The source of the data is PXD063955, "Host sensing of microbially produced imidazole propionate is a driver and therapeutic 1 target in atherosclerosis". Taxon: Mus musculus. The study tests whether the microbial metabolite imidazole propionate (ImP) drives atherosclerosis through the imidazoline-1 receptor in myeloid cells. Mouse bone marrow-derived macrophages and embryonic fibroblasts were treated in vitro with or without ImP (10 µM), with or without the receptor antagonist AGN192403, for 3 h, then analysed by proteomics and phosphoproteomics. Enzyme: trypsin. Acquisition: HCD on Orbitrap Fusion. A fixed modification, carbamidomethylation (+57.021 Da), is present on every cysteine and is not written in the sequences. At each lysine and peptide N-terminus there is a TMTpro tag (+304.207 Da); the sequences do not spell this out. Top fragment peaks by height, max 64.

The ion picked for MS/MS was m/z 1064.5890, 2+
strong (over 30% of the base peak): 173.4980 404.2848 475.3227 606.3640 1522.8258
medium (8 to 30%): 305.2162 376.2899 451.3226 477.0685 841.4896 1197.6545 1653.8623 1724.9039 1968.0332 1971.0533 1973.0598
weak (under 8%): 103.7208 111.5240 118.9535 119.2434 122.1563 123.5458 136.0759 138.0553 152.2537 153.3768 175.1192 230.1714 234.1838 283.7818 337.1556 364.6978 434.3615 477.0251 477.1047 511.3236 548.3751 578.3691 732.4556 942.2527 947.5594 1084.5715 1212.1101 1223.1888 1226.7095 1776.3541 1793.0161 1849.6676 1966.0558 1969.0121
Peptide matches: {"VAMPVELNEPLNTLQR": "fairly confident, 90%"}
Chemical formula: C87[13C]7H159N23[15N]2O28S | Share of listed intensity explained: 47%
What each peak is:
m/z 175.1192: y1 +R
m/z 841.4896: y7
m/z 1084.5715: y9 +NE
m/z 1197.6545: y10 +L
m/z 1522.8258: y13 +PVE
m/z 1653.8623: y14 +M
m/z 1724.9039: y15 +A
m/z 404.2848: b1 +V
m/z 475.3227: b2 +A
m/z 606.3640: b3 +M
m/z 376.2899: a1
m/z 578.3691: a3
m/z 305.2162: intact tag